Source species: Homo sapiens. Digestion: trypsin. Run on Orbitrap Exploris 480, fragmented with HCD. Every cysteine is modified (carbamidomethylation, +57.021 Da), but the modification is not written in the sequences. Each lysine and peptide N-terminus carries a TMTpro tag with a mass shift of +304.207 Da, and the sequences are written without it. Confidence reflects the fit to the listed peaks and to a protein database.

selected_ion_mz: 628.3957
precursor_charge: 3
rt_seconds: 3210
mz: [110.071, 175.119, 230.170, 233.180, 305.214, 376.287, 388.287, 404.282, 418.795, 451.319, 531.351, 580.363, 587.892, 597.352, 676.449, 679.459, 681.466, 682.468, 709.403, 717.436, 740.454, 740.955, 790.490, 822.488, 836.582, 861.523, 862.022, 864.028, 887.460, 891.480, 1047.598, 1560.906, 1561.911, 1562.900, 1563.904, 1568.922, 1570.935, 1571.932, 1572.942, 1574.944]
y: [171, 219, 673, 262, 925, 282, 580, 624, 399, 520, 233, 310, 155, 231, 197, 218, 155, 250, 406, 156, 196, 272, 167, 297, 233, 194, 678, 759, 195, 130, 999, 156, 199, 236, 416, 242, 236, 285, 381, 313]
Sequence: VKPQLEEK (0.99)
Mods: only the fixed ones; Elemental formula: C67[13C]21H150N14[15N]6O23; Calculated monoisotopic mass: 1882.1709 Da; Precursor mass error: -3.0 ppm; Backbone bonds with an ion: 6 of 7; From protein: Cystatin-A (CSTA, P01040); Residues: 23-30; Observed mass: 1882.165 Da; Order taken from the database: P3-Q4
Peak identities:
intact tag: 305.21
a1: 376.29
b1: 404.28
b2^2+: 418.80
y1: 451.32
b4^2+: 531.35
y2: 580.36
b5^2+: 587.89
y3: 709.40
y7^2+: 740.45
y7^2+ M+1: 740.96
y4: 822.49
b2: 836.58
y6: 1047.60